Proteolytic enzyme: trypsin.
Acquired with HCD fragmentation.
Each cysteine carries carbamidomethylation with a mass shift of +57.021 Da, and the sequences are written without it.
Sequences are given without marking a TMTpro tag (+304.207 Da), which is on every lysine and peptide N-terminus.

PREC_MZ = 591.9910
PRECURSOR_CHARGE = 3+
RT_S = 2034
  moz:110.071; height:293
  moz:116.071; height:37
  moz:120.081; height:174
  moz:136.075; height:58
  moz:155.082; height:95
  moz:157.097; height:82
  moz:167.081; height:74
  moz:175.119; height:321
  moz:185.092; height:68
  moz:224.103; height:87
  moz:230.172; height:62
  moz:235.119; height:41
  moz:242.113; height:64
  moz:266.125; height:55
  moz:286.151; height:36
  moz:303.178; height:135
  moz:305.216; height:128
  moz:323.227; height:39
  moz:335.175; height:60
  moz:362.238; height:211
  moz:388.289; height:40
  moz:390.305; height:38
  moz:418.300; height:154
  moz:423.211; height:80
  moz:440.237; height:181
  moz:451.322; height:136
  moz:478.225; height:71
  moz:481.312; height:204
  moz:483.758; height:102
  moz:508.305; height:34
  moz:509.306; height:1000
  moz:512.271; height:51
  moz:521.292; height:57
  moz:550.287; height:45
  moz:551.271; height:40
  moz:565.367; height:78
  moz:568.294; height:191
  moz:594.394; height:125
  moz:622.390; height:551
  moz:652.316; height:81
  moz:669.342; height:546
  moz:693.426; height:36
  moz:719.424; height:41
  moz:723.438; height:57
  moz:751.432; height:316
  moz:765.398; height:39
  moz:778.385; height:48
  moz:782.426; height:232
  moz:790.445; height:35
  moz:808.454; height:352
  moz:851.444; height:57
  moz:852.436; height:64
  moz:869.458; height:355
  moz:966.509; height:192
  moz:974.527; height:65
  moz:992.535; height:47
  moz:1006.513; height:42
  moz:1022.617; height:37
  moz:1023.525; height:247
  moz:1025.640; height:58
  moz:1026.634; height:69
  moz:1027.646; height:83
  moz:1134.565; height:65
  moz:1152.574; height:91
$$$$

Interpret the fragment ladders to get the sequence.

For precursor m/z 591.9910 and charge 3+: neutral mass 1772.951 Da.

y ladder, read from the C-terminal end, beginning with water plus a proton (19.018):
y1 175.119: +156.101 = R
y2 303.178: +128.059 = Q
y3 440.237: +137.059 = H
y4 568.294: +128.057 = Q
y5 669.342: +101.048 = T
y6 782.426: +113.084 = L/I
y7 869.458: +87.032 = S
y8 966.509: +97.051 = P
y9 1023.525: +57.016 = G
y10 1152.574: +129.049 = E
Going from the last y ion to the whole peptide (MH+): 621.38 = residues left unassigned

In the b series, reading runs from the N-terminus and begins at a proton (1.007):
b1 362.238: +361.231 = G with the terminal +304.21
b2 509.306: +147.068 = F
b3 622.390: +113.084 = L/I
b4 751.432: +129.042 = E
b5 808.454: +57.022 = G
b7 992.535: +184.081 = a mass that would fit P + S

Matched to GFIEGPSLTQHQR, 1772.949 Da calc. Caveat: nothing in these steps tells L from I.

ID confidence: 0.99
Peaks accounted for: 110.071 immonium H, 120.081 immonium F, 155.082 internal GP, 157.097 internal PS-CO, 167.081 internal PS-H2O, 175.119 y1, 185.092 internal PS, 224.103 internal GPS-H2O, 242.113 internal GPS, 266.125 internal QH, 286.151 y2-NH3, 303.178 y2, 305.216 cleaved tag, 335.175 y5++, 362.238 b1, 423.211 y3-NH3, 440.237 y3, 481.312 a2, 483.758 y8++, 509.306 b2, 512.271 y9++, 550.287 y4-H2O, 551.271 y4-NH3, 568.294 y4, 594.394 a3, 622.390 b3, 652.316 y5-NH3, 669.342 y5, 723.438 a4, 751.432 b4, 765.398 y6-NH3, 782.426 y6, 790.445 b5-H2O, 808.454 b5, 851.444 y7-H2O, 852.436 y7-NH3, 869.458 y7, 966.509 y8, 974.527 b7-H2O, 992.535 b7, 1006.513 y9-NH3, 1023.525 y9, 1134.565 y10-H2O, 1152.574 y10